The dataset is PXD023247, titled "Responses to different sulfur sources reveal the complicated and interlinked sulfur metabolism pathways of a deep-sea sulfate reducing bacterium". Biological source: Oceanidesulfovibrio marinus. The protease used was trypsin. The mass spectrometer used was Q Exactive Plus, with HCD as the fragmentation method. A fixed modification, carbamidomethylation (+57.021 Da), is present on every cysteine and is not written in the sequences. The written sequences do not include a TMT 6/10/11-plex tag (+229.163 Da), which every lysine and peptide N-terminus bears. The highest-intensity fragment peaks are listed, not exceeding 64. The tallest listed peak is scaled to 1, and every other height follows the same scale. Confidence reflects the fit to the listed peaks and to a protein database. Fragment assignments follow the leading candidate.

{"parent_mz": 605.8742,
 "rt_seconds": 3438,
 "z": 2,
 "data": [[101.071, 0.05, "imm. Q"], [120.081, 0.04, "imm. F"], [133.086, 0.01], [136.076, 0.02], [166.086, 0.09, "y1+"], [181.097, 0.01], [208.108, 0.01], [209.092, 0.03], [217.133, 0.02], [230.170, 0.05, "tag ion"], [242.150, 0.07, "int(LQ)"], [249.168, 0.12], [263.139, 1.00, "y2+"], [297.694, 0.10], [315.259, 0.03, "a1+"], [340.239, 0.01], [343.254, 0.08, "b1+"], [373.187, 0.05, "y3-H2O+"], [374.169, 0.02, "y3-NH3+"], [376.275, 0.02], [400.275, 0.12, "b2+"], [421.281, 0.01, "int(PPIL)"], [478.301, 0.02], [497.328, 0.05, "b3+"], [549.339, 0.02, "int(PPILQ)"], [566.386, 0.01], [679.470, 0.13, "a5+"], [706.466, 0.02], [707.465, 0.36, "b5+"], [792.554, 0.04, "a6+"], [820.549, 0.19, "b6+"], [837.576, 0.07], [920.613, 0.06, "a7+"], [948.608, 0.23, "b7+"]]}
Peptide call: LGPPILQPF
Match confidence: confident
Explained intensity: 85%; Bond coverage: 7 of 8; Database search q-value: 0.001; Specificity: one end was not made by the enzyme